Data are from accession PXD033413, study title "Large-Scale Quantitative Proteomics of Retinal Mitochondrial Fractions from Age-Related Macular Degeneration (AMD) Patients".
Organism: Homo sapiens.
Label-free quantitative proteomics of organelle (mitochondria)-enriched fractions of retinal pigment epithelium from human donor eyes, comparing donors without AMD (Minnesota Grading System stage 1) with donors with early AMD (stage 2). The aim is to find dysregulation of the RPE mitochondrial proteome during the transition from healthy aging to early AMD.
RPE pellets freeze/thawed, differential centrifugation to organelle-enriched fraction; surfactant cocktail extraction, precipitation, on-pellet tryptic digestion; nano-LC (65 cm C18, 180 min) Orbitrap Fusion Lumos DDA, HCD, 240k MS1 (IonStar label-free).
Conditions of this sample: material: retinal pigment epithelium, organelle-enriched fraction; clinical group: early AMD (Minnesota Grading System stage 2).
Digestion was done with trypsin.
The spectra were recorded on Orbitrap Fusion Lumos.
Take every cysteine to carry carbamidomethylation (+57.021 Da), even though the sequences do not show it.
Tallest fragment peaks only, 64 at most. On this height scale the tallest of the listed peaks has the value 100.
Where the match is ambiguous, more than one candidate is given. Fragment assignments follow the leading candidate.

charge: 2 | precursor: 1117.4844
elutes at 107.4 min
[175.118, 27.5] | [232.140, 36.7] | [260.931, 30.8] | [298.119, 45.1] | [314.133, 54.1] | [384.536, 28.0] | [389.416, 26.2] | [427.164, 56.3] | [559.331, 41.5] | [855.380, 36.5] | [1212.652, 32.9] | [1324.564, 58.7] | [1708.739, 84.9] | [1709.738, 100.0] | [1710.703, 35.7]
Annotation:
175.118,y1+ +R
232.140,y2+ +G
1324.564,y12+
1708.739,y16+
298.119,b2+ +[-17.0265]-QW
427.164,b3+ +E
314.133,int PDT
1709.738,y16+ isotope
ID: [-17.0265]-QWEVPDTASECDSLNSSIGR (prob. 90%)
Modifications: cyclisation to pyroglutamate on the N-terminus; Mass error: -2.3 ppm; Bonds covered: 6 of 19; From protein: Stromal interaction molecule 2 (STIM2, Q9P246); Residues: 587-606; Protein's organism: Homo sapiens; Observed mass: 2232.954 Da